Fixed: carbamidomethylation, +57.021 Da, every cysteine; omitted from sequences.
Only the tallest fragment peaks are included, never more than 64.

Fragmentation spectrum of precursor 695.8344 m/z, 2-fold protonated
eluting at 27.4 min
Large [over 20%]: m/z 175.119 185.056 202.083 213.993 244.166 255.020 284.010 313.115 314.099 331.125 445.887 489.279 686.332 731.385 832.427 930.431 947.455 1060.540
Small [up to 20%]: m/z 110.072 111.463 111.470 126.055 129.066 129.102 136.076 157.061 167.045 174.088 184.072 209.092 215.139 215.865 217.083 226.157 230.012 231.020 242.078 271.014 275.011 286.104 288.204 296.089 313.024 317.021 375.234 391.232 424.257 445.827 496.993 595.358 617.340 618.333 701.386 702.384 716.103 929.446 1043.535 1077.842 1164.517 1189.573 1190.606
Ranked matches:
1. NSEIDTNQNSLR | very high, 99%
PTMs: none; Calculated mass: 1389.6484 Da
Fragment annotation: {"174.088": "a(2)", "175.119": "y(1)", "184.072": "b(2)-H2O", "185.056": "b(2)-NH3", "202.083": "b(2)", "217.083": "internal SE", "288.204": "y(2)", "313.115": "b(3)-H2O", "314.099": "b(3)-NH3", "331.125": "b(3)", "375.234": "y(3)", "489.279": "y(4)", "617.340": "y(5)", "731.385": "y(6)", "832.427": "y(7)", "929.446": "y(8)-H2O", "930.431": "y(8)-NH3", "947.455": "y(8)", "1060.540": "y(9)", "1189.573": "y(10)"}

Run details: The specimen is from Homo sapiens. Fragmentation used: HCD.